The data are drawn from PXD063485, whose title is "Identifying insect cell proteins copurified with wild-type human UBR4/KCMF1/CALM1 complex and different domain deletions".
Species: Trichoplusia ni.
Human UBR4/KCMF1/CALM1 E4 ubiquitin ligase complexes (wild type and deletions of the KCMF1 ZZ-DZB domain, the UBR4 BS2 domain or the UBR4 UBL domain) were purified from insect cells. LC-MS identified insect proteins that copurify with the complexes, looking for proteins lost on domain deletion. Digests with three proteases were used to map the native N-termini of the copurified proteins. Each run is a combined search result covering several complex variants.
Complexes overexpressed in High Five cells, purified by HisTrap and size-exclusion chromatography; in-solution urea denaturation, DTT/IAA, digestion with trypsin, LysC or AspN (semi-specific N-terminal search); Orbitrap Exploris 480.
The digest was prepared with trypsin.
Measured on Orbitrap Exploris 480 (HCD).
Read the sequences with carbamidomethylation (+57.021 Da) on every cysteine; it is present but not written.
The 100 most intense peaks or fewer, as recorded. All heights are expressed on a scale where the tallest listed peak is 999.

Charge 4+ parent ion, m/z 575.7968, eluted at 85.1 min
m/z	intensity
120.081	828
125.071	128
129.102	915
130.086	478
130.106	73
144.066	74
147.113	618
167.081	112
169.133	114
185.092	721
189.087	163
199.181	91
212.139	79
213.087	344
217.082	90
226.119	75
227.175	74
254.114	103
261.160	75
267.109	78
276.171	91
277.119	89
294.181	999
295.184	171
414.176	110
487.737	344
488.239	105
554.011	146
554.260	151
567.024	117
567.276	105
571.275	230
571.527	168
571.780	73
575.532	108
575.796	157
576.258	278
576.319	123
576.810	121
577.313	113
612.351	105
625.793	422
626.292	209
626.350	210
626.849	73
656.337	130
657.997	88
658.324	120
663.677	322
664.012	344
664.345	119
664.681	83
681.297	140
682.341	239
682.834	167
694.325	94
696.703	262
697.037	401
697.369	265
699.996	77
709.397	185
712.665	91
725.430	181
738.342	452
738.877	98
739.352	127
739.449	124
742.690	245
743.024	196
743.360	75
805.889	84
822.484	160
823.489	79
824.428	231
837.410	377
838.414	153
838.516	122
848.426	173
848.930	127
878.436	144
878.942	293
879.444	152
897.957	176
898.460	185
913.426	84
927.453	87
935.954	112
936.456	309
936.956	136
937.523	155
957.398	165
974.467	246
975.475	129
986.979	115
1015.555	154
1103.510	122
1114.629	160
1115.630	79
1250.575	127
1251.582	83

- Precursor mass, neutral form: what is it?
  The m/z less the proton mass (1.00728), all multiplied by 4, is 2299.158 Da.

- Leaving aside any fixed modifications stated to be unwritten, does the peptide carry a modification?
  No, nothing to report.

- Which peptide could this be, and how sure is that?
  DPVSRTPALIFEHVNNTDFK
Confidence: 0.99

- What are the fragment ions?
  120.081 is Imm-F; 129.102 is y1-H2O+; 130.086 is y1-NH3+; 130.106 is y1-H2O+ isotope; 147.113 is y1+; 185.092 is a2+; 189.087 is int TD-CO; 199.181 is int LI-CO; 213.087 is b2+; 217.082 is int TD; 227.175 is int LI; 261.160 is int IF; 267.109 is int EH; 276.171 is y2-H2O+; 277.119 is int FE; 294.181 is y2+; 295.184 is y2+ isotope; 414.176 is int FEH; 487.737 is y8++; 488.239 is y8++ isotope; 575.796 is precursor++++; 625.793 is y10++; 626.292 is y10++ isotope; 656.337 is b6+; 663.677 is y17+++; 664.012 is y17+++ isotope; 664.345 is y17+++ 2nd isotope; 664.681 is y17+++ 3rd isotope; 682.341 is y11++; 696.703 is y18+++; 697.037 is y18+++ isotope; 697.369 is y18+++ 2nd isotope; 738.342 is y6+; 738.877 is y12++; 739.352 is y6+ isotope; 824.428 is b8+; 837.410 is y7+; 838.414 is y7+ isotope; 974.467 is y8+; 975.475 is y8+ isotope; 1103.510 is y9+; 1250.575 is y10+; 1251.582 is y10+ isotope